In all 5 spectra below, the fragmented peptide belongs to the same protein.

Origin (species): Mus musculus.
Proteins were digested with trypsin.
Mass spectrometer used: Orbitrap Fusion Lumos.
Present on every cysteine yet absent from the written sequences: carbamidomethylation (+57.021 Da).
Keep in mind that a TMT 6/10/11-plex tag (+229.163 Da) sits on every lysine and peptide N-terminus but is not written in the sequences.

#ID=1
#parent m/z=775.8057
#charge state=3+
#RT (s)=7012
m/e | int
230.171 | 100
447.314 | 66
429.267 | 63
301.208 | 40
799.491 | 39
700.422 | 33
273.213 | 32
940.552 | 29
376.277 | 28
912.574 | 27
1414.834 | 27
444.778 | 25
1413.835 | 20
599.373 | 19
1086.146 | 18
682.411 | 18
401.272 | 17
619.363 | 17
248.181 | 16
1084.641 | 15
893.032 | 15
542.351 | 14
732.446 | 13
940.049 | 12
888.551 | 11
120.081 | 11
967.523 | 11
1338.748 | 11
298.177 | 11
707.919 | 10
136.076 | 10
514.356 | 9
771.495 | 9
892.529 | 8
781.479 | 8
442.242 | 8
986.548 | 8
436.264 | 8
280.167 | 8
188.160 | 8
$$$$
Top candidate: AQIGTVLPSLIDRLGDAK
P(correct): 99%
Alternative assignments: nothing close
Peaks accounted for:
cleaved tag: 230.171
a1: 273.213
internal LPS-18: 280.167
internal LPS: 298.177
b1: 301.208
y1: 376.277
a2: 401.272
b2: 429.267
y6-17^2: 436.264
internal DRLG: 442.242
y6^2: 444.778
y2: 447.314
a3: 514.356
b3: 542.351
b4: 599.373
y4: 619.363
b5-18: 682.411
b5: 700.422
y5: 732.446
a6: 771.495
b6-18: 781.479
b6: 799.491
y6: 888.551
y15^2: 892.529
y15^2 iso1: 893.032
b7: 912.574
b16^2: 940.049
y16-17^2: 940.552
y7-17: 986.548
y11: 1413.835
y11 iso1: 1414.834

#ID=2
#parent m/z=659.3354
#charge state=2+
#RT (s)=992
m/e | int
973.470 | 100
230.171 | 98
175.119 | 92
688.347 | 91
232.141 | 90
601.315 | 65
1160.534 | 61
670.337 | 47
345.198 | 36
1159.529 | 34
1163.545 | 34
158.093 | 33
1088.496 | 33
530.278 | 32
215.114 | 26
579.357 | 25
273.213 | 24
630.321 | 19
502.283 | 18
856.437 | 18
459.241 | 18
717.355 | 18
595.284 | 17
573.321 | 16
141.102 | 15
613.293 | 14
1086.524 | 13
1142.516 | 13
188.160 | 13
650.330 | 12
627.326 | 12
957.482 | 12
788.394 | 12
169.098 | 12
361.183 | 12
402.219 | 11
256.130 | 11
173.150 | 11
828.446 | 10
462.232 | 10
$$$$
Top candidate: DGGAASPATEGR
P(correct): 99%
Alternative assignments: nothing close
Peaks accounted for:
internal PA-28: 141.102
y1-17: 158.093
internal PA: 169.098
y1: 175.119
y2-17: 215.114
cleaved tag: 230.171
y2: 232.141
internal ASP: 256.130
b1: 345.198
y3: 361.183
b2: 402.219
b3: 459.241
y4: 462.232
a4: 502.283
b4: 530.278
a5: 573.321
b5: 601.315
y6-17: 613.293
y6: 630.321
prec-18^2: 650.330
b6-18: 670.337
b6: 688.347
y7: 717.355
y8: 788.394
a8: 828.446
b8: 856.437
b9: 957.482
y11: 973.470
b10: 1086.524

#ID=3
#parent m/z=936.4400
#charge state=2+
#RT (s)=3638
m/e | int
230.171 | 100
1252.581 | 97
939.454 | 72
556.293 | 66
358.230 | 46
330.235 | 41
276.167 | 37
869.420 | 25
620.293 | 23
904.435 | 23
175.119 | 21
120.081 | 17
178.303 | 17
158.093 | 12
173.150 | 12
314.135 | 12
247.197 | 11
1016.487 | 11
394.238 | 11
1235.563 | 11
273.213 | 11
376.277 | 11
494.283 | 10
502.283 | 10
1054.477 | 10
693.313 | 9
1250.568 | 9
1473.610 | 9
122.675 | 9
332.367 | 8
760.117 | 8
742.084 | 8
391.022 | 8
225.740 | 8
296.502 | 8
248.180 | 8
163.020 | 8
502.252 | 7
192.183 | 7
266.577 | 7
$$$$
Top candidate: QM[+15.9949]DPTDFVNSSETR
P(correct): 99%
Alternative assignments: nothing close
Peaks accounted for:
immonium F: 120.081
y1-17: 158.093
y1: 175.119
cleaved tag: 230.171
y2: 276.167
internal DPT: 314.135
a1: 330.235
b1: 358.230
b3-64: 556.293
b3: 620.293
y6: 693.313
b6-64: 869.420
prec-64^2: 904.435
y8: 939.454
b7-64: 1016.487
y9: 1054.477
y11-17: 1235.563
y11: 1252.581

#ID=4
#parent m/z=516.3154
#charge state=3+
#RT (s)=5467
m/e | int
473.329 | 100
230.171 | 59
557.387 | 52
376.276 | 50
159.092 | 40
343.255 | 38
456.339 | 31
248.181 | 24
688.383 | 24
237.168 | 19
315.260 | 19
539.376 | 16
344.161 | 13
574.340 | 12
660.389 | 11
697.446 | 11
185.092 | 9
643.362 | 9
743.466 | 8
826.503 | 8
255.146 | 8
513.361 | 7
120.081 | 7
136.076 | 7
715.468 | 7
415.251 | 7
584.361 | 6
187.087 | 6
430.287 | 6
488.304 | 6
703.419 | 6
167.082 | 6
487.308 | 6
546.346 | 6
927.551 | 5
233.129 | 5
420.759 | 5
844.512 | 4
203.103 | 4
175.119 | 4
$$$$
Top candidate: IITWTTEPK
P(correct): 99%
Alternative assignments: nothing close
Peaks accounted for:
immonium W: 159.092
internal TT-18: 185.092
internal TT: 203.103
cleaved tag: 230.171
y2^2: 237.168
a1: 315.260
b1: 343.255
y1: 376.276
b2: 456.339
y2: 473.329
b3-18: 539.376
b3: 557.387
y3-18: 584.361
y4: 703.419
a4: 715.468
b4: 743.466
b5-18: 826.503
b5: 844.512
b6-18: 927.551

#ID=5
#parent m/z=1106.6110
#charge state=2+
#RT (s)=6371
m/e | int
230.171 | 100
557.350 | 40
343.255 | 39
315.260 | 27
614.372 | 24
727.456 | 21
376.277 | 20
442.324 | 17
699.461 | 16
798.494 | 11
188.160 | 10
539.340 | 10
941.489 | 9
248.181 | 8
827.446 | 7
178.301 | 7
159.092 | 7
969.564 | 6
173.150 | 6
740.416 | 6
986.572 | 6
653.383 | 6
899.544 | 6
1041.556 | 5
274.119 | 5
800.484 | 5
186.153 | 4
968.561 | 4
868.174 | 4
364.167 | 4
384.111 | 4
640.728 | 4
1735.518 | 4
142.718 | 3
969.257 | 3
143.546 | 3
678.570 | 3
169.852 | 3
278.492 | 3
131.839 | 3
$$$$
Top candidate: LVDGLATSWVNSSNYK
P(correct): 99%
Alternative assignments: nothing close
Peaks accounted for:
immonium W: 159.092
cleaved tag: 230.171
internal SW: 274.119
a1: 315.260
b1: 343.255
y1: 376.277
b2: 442.324
y2: 539.340
b3: 557.350
b4: 614.372
y3: 653.383
a5: 699.461
b5: 727.456
y4: 740.416
b6: 798.494
y5: 827.446
b7: 899.544
y6: 941.489
b8-18: 968.561
b8: 986.572

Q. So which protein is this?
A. CLIP-associating protein 1 (Clasp1, Q80TV8).